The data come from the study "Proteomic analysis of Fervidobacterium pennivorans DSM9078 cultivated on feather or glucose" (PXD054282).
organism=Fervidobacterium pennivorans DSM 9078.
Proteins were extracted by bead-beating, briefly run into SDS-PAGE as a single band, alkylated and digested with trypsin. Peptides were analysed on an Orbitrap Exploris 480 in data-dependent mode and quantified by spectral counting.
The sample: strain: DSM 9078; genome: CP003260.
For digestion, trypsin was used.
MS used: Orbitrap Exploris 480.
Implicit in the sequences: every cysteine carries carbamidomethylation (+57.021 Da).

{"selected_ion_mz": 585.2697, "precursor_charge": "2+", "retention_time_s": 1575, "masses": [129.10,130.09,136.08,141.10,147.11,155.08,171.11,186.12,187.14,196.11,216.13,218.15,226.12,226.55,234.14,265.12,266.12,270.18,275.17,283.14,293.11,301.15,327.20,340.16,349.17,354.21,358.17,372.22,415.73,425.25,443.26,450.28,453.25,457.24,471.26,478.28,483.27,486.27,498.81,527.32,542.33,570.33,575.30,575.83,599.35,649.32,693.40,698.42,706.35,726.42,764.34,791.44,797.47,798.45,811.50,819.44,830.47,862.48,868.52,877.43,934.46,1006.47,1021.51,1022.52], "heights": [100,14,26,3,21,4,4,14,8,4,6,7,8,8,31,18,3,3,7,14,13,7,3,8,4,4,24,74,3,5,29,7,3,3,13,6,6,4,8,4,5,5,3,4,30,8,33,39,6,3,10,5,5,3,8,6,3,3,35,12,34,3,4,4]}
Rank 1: YEIDTSGGEAK
Match confidence: very likely
Also possible: none
Modifications: none
Monoisotopic mass: 1168.5248 Da
Precursor mass error: +0.0 ppm
Explained intensity: 29%
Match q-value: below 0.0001
Protein's organism: Fervidobacterium pennivorans
Peptide ends: one end was not made by the enzyme
Ion assignments: {"129.10": "y1-H2O", "130.09": "y1-NH3", "136.08": "immonium Y", "147.11": "y1", "218.15": "y2", "265.12": "a2", "293.11": "b2", "649.32": "y7", "764.34": "y8", "877.43": "y9", "1006.47": "y10"}